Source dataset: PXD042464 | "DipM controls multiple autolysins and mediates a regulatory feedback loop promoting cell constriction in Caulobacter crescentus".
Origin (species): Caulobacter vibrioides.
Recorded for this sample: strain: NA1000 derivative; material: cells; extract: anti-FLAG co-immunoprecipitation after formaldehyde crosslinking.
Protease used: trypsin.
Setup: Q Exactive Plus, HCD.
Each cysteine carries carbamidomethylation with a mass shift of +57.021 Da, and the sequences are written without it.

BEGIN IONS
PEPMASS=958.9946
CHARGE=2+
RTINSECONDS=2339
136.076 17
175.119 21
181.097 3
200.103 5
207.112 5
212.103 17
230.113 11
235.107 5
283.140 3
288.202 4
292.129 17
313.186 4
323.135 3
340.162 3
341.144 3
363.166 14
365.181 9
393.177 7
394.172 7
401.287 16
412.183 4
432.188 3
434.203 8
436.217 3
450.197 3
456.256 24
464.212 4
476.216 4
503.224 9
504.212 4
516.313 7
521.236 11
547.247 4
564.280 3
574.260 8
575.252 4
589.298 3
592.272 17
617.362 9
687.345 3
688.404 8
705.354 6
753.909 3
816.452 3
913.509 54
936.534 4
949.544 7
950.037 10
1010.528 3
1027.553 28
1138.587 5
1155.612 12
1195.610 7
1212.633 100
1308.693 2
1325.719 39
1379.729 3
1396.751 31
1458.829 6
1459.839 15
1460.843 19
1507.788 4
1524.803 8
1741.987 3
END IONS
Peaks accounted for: 175.119 y1 +R; 288.202 y2 +I; 401.287 y3 +L; 516.313 y4 +D; 617.362 y5 +T; 688.404 y6 +A; 816.452 y7 +Q; 913.509 y8 +P; 1027.553 y9 +N; 1155.612 y10 +Q; 1212.633 y11 +G; 1325.719 y12 +I; 1396.751 y13 +A; 1524.803 y14 +Q; 230.113 b3 +ASA; 393.177 b4 +Y; 521.236 b5 +Q; 592.272 b6 +A; 705.354 b7 +I; 1010.528 y9-NH3; 1138.587 y10-NH3; 1195.610 y11-NH3; 1308.693 y12-NH3; 1379.729 y13-NH3; 1507.788 y14-NH3; 753.909 y14-H2O++; 212.103 b3-H2O; 503.224 b5-H2O; 504.212 b5-NH3; 574.260 b6-H2O; 687.345 b7-H2O; 365.181 a4; 564.280 a6; 200.103 QA internal; 207.112 AY-CO internal; 235.107 AY internal; 292.129 YQ internal; 313.186 QAI internal; 340.162 QNP internal; 363.166 AYQ internal; 434.203 AYQA internal; 450.197 SAYQ internal; 136.076 Y immonium
ID: ASAYQAIGQNPQATDLIR
Confidence: very high, 99%
Mods: none
Molecular formula: C82H133N25O28
Theoretical neutral mass: 1915.9752 Da
Error: -0.3 ppm
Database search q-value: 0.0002
Measured neutral mass: 1915.975 Da
Order taken from the database: A1-A3